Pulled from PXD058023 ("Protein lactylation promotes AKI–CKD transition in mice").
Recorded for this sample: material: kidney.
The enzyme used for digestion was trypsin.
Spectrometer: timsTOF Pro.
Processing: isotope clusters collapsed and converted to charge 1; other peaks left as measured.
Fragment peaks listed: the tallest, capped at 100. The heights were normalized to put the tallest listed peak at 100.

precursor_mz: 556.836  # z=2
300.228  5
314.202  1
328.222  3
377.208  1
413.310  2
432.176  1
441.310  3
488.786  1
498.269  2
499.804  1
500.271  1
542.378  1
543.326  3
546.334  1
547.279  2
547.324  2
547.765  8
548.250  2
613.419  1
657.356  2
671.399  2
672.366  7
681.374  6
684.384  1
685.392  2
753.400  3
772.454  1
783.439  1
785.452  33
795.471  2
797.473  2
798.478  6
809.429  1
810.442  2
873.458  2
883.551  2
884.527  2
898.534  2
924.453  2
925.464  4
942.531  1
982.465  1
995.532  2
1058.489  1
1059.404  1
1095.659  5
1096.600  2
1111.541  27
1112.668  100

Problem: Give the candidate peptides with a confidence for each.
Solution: K(+86.04)IIETPGIR
Confidence: 0.90

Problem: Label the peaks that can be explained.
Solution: a2 300.228; b2 328.222; a3 413.310; b3 441.310; y5 543.326; b5 671.399; y6 672.366; y7 785.452; y8 898.534; prec 1112.668